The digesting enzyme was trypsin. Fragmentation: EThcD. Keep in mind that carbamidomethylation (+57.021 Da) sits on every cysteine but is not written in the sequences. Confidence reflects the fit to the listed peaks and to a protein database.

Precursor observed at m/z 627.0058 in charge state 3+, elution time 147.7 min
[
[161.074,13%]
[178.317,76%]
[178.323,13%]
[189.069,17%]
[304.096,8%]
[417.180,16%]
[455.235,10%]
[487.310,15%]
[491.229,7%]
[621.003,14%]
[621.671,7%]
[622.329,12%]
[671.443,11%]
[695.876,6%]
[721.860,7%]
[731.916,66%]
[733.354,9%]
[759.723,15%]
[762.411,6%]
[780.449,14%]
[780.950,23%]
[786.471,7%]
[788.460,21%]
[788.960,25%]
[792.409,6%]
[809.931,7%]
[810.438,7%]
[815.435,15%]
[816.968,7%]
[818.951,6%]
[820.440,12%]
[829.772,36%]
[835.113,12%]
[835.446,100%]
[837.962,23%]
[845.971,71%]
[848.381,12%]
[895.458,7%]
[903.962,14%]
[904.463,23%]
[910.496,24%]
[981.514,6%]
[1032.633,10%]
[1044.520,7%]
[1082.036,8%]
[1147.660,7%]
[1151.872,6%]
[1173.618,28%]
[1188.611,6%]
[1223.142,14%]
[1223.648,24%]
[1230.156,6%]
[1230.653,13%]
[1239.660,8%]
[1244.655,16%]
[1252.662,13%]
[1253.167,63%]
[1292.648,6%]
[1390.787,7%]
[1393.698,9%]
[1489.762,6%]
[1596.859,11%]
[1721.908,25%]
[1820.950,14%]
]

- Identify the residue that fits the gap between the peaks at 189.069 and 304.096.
  gap=115.027; residue=aspartate (D); residue mass=115.027

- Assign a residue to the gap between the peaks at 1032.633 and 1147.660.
  The observed gap, 115.027, agrees with the residue mass of aspartate (D), 115.027.

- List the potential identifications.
  - GMDLGELDLIAFTSLKR (confident)

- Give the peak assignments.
  845.97 (y15^2+) | 731.92 (y13^2+) | 788.96 (y14^2+ isotope) | 1721.91 (c16) | 837.96 (z15^2+) | 780.95 (z14^2+ isotope) | 788.46 (y14^2+) | 189.07 (b2) | 417.18 (b4) | 487.31 (z4) | 621.00 (parent-H2O^3+) | 780.45 (z14^2+) | 161.07 (a2) | 848.38 (c8) | 1032.63 (z9) | 733.35 (c7) | 1393.70 (c13) | 304.10 (b3) | 1147.66 (z10) | 491.23 (c5) | 1390.79 (z12+H) | 1292.65 (c12)

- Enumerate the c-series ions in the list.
  c5, c7, c8, c12, c13 and c16.

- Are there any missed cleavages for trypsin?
  1, namely after K16.

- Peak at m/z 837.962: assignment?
  Ion: z15^2+. m/z: 837.962. Corresponds to the last 15 residues (DLGELDLIAFTSLKR), charge 2+.

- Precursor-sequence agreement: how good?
  The theoretical value, m/z 627.0046, yields a relative error of +1.9 ppm.